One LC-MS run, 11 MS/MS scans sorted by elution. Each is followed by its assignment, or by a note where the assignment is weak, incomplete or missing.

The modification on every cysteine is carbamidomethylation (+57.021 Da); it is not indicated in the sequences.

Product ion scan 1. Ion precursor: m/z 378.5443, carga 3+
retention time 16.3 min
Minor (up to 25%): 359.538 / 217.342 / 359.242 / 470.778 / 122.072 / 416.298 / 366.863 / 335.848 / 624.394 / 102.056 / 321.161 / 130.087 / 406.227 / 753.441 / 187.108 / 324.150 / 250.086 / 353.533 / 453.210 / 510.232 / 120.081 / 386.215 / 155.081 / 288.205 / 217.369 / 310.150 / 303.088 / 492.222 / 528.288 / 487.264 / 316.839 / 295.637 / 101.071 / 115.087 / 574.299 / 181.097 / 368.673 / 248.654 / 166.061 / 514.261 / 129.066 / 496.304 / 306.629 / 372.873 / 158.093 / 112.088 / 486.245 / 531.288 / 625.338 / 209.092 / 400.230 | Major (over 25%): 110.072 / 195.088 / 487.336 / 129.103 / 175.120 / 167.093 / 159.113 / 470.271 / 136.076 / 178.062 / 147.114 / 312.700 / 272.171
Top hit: GHSVEHALRK
Reliability: 99%
Protein: Heat shock 70 kDa protein 12A (HSPA12A, O43301)
Peaks accounted for: y1 at 147.114 | y3 at 416.298 | y4 at 487.336 | y5 at 624.394 | y5^2 at 312.700 | y6 at 753.441 | y8^2 at 470.271 | y9^3 at 359.538 | b2 at 195.088 | b5 at 510.232 | b6^2 at 324.150 | y1-18 at 129.103 | y1-17 at 130.087 | b5-18 at 492.222 | a2 at 167.093 | parent-17^3 at 372.873 | internal-HSVE at 453.210 | Imm-E at 102.056 | Imm-H at 110.072 | Imm-R-17 at 112.088

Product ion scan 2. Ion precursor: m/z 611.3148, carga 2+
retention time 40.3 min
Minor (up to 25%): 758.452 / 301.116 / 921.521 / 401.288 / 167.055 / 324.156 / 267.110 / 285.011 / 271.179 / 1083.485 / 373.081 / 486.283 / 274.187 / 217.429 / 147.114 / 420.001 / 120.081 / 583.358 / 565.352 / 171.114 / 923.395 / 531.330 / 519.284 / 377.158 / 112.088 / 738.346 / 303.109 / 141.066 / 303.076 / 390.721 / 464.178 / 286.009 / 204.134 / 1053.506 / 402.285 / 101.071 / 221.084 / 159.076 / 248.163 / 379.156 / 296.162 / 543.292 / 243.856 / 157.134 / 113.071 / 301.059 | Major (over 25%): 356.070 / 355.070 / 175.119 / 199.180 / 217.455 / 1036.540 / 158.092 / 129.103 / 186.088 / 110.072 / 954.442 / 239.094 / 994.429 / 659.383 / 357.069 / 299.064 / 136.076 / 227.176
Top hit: NADYVQEVKR
Reliability: 99%
Protein: Synaptic vesicle membrane protein VAT-1 homolog-like (VAT1L, Q9HCJ6)
Peaks accounted for: y1 at 175.119 | y3 at 402.285 | y4 at 531.330 | y5 at 659.383 | y6 at 758.452 | y7 at 921.521 | y8 at 1036.540 | b2 at 186.088 | b3 at 301.116 | b4 at 464.178 | a2 at 158.092 | Imm-Q at 101.071 | Imm-R-17 at 112.088 | Imm-Y at 136.076

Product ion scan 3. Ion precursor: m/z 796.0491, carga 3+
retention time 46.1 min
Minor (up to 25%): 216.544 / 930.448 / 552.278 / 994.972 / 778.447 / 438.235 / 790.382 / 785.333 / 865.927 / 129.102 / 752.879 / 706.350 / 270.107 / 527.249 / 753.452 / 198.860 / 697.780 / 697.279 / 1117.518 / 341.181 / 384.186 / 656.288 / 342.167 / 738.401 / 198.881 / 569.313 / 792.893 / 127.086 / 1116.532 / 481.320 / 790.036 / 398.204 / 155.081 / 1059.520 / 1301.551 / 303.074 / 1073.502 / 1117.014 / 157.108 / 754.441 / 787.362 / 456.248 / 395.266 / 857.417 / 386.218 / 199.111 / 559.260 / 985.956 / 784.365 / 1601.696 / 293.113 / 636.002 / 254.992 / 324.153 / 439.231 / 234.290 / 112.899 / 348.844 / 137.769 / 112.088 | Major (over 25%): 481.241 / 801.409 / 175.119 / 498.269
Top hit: GPDKEEEPPAAASHGQGWRPGGR
Reliability: 90%
Protein: Isoform 3 of Seipin (BSCL2, Q96G97-4)
Peaks accounted for: y1 at 175.119 | y4 at 386.218 | y15^2 at 752.879 | y16^2 at 801.409 | y17^2 at 865.927 | y18^2 at 930.448 | y19^2 at 994.972 | y20^3 at 706.350 | y21^2 at 1116.532 | b2 at 155.081 | b3 at 270.107 | b4 at 398.204 | b5 at 527.249 | b6 at 656.288 | b7 at 785.333 | y1-18 at 157.108 | y16-17^2 at 792.893 | y17-17^2 at 857.417 | y19-18^2 at 985.956 | a2 at 127.086 | parent-18^3 at 790.036 | parent-17^3 at 790.382 | internal-PDK at 341.181 | Imm-R-17 at 112.088

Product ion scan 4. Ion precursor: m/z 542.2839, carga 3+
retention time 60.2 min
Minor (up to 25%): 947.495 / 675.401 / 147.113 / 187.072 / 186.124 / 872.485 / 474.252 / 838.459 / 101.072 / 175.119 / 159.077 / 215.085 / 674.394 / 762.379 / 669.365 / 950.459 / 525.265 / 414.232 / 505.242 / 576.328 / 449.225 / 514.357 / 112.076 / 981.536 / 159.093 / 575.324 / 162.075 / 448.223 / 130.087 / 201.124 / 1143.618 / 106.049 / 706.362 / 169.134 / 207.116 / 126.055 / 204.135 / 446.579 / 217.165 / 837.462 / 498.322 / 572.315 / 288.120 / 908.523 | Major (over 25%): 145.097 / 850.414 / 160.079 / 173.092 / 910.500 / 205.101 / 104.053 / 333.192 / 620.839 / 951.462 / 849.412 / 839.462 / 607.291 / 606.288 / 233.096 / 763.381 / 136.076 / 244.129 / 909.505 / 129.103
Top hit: DATPPPVPAERPSYK
Reliability: 90%
Protein: DmX-like protein 2 (DMXL2, Q8TDJ6)
Peaks accounted for: y1 at 147.113 | y8 at 947.495 | y8^2 at 474.252 | y10 at 1143.618 | y10^2 at 572.315 | y11^2 at 620.839 | y12^2 at 669.365 | y12^3 at 446.579 | b2 at 187.072 | b3 at 288.120 | y1-18 at 129.103 | y1-17 at 130.087 | y6-17 at 762.379 | a2 at 159.077 | Imm-Y at 136.076
Apparently also in the isolation window: MTSGVTGDWK/2 at m/z 541.25, with b2 at 233.096 | y2 at 333.192 | y3 at 448.223 | y4 at 505.242 | y5 at 606.288 | y8 at 849.412 | y9 at 950.459

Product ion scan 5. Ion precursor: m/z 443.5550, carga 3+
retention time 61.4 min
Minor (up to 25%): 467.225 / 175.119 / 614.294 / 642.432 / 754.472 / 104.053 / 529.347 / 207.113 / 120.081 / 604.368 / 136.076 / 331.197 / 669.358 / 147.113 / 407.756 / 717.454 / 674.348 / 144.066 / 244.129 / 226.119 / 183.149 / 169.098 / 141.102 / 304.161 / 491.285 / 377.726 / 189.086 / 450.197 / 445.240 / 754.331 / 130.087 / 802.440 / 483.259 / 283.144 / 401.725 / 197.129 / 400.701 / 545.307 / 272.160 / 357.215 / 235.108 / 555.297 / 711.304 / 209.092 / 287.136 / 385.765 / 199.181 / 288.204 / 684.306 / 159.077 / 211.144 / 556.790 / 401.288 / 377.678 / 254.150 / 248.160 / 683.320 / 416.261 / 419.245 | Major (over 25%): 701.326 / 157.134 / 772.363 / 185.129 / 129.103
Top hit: DTFYKEQLER
Reliability: 90%
Protein: MICOS complex subunit MIC25 (CHCHD6, Q9BRQ6)
Peaks accounted for: y1 at 175.119 | y2 at 304.161 | y4 at 545.307 | y5 at 674.348 | y6 at 802.440 | y6^2 at 401.725 | y7^2 at 483.259 | y8^2 at 556.790 | y2-17 at 287.136 | a2 at 189.086 | Imm-F at 120.081 | Imm-Y at 136.076

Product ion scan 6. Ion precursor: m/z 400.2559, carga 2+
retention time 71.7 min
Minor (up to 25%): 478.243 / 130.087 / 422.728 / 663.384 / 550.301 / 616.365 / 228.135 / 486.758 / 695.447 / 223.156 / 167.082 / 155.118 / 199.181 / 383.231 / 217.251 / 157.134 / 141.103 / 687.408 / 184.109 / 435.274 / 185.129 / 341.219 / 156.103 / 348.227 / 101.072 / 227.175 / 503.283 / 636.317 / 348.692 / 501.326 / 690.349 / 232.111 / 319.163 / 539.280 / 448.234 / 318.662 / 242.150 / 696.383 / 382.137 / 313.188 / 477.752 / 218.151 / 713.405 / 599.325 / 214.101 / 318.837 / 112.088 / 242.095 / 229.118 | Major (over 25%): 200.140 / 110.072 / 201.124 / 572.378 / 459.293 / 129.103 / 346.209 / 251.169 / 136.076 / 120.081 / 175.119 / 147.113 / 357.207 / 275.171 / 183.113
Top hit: NLLLAGAK
Reliability: 99%
Protein: Rabankyrin-5 (ANKFY1, Q9P2R3)
Peaks accounted for: y1 at 147.113 | y2 at 218.151 | y3 at 275.171 | y4 at 346.209 | y5 at 459.293 | y6 at 572.378 | b2 at 228.135 | b3 at 341.219 | y1-18 at 129.103 | y1-17 at 130.087 | y2-17 at 201.124 | a2 at 200.140 | internal-LAG at 242.150 | internal-LAGA at 313.188

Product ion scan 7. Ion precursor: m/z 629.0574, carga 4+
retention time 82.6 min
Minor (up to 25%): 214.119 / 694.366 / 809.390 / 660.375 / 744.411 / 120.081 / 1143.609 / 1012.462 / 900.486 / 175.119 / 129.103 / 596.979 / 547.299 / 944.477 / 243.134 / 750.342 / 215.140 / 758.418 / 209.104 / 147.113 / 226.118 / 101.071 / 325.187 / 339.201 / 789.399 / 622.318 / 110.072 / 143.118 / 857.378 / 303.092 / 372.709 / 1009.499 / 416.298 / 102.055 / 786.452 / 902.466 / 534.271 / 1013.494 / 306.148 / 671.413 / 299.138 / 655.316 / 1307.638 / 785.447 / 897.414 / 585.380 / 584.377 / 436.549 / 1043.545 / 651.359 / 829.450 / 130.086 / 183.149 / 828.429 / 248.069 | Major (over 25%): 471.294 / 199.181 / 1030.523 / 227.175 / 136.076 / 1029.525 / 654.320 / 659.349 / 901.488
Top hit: AHPLQLEQSSDPSNSIDGPDHLR
Reliability: 90%
Protein: Trafficking protein particle complex subunit 8 (TRAPPC8, Q9Y2L5)
Peaks accounted for: y1 at 175.119 | y6 at 694.366 | y7 at 809.390 | y9 at 1009.499 | y12 at 1307.638 | y12^2 at 654.320 | y12^3 at 436.549 | b2 at 209.104 | b5 at 547.299 | b6 at 660.375 | Imm-Q at 101.071 | Imm-E at 102.055 | Imm-H at 110.072
Apparently also in the isolation window: ILEDNSIPQVK/2 at m/z 628.35, with y1 at 147.113 | b2 at 227.175 | y4 at 471.294 | y5 at 584.377 | y6 at 671.413 | y7 at 785.447 | y9 at 1029.525

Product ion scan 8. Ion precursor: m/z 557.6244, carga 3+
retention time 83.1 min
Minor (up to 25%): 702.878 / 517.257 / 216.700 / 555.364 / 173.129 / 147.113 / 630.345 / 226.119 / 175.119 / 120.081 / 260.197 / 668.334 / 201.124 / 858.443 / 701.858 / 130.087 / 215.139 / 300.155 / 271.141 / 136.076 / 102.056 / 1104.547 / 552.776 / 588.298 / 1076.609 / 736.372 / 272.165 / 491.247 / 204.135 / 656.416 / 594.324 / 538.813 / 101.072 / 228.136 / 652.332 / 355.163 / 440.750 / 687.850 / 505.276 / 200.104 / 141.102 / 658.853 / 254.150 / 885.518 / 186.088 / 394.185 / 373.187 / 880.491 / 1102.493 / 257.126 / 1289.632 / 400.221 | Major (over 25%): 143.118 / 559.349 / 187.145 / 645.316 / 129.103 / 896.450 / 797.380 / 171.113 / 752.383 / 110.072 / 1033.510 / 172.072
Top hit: ATHTTSSTPMTPLLGR
Reliability: 90%
Protein: Voltage-dependent L-type calcium channel subunit beta-4 (CACNB4, O00305)
Peaks accounted for: y1 at 175.119 | y5 at 555.364 | y6 at 656.416 | b8^2 at 394.185 | Imm-H at 110.072

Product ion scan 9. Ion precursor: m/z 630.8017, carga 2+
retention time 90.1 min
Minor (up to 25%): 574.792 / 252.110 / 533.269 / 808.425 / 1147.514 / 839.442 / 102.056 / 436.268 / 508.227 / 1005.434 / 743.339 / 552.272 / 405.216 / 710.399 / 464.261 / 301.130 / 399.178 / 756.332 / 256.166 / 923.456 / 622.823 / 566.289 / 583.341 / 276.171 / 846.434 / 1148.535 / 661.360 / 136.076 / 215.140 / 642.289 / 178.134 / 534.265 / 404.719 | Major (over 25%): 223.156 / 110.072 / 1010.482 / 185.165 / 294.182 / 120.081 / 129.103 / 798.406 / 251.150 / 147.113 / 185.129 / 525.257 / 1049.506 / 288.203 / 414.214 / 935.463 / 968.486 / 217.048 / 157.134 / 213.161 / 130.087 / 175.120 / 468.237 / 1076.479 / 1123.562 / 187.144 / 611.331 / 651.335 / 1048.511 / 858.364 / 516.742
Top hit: IAAFDSCTFTK
Reliability: 95%
Protein: BCAS3 microtubule associated cell migration factor (BCAS3, Q9H6U6)
Peaks accounted for: y1 at 147.113 | y6 at 743.339 | y7 at 858.364 | y8 at 1005.434 | y9 at 1076.479 | y10 at 1147.514 | b2 at 185.129 | b3 at 256.166 | y1-18 at 129.103 | y1-17 at 130.087 | a2 at 157.134 | Imm-F at 120.081
Apparently also in the isolation window: LVNHFVEEFK/2 at m/z 631.33, with b2 at 213.161 | y2 at 294.182 | b4 at 464.261 | b5 at 611.331 | y5 at 651.335 | b6 at 710.399 | y6 at 798.406 | b7 at 839.442 | y7 at 935.463 | b8 at 968.486 | y8 at 1049.506

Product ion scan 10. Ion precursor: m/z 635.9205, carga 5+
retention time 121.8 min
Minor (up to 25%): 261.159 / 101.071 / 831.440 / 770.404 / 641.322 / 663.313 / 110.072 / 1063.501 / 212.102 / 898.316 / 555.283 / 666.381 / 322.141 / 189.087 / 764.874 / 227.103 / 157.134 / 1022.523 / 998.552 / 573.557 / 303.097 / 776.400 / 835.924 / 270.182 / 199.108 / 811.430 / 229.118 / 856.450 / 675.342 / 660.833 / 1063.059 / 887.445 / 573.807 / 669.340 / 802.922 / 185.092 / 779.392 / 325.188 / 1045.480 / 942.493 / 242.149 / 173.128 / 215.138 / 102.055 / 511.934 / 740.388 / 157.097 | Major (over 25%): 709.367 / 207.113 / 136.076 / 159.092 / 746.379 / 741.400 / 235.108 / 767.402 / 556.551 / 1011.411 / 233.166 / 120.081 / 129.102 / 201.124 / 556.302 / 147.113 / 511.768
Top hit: DTGEGYQTPNIILDIQPGGNHVIEDSHKK
Reliability: 60%
Peaks accounted for: y1 at 147.113 | y7 at 856.450 | y12^2 at 660.833 | y13^2 at 709.367 | y16^2 at 887.445 | y1-18 at 129.102 | y14-17^2 at 764.874 | a2 at 189.087 | internal-PGG at 212.102 | internal-PNI at 325.188 | internal-PNIILD at 666.381 | Imm-Q at 101.071 | Imm-E at 102.055 | Imm-H at 110.072 | Imm-Y at 136.076
Apparently also in the isolation window: AYSPELIVHPVLDSPNAVHEVEK/4 at m/z 636.58, with b2 at 235.108 | b3 at 322.141 | y5 at 641.322 | y6 at 740.388 | y7 at 811.430 | y9 at 1022.523

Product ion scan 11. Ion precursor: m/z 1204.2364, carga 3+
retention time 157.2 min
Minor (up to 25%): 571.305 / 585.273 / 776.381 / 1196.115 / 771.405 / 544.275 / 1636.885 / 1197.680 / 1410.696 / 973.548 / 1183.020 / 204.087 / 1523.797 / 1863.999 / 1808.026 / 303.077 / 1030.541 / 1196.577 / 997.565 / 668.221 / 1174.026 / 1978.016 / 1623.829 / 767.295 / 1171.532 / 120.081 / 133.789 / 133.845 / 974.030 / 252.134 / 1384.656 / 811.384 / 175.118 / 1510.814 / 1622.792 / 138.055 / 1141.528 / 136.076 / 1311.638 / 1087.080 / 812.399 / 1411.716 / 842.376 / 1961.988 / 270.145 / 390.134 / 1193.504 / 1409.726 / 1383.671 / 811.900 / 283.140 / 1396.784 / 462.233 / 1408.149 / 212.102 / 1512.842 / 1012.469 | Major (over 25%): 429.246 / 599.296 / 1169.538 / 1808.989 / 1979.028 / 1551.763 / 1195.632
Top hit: ASFSYGALENNDNISEIYAPATLPVMQEEHGSR
Reliability: 60%
Peaks accounted for: y1 at 175.118 | y5 at 585.273 | y7 at 842.376 | y10 at 1169.538 | y12 at 1383.671 | y14 at 1551.763 | y14^2 at 776.381 | y15 at 1622.792 | y15^2 at 811.900 | Imm-F at 120.081 | Imm-Y at 136.076 | y15^2+i at 812.399
Apparently also in the isolation window: YALNHPDTVEGLVLINIDPNAK/2 at m/z 1203.64, with y4 at 429.246 | b4 at 462.233 | y5 at 544.275 | b5 at 599.296 | y9 at 997.565 | b18 at 1978.016

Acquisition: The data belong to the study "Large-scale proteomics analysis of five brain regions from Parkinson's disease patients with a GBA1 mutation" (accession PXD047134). The origin of the sample is Homo sapiens. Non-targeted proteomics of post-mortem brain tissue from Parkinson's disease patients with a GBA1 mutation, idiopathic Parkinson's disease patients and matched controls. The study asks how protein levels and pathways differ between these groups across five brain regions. Recorded for this sample: material: brain tissue; clinical group: idiopathic Parkinson's disease. Protease: trypsin. Fragmentation: HCD; instrument: Q Exactive HF.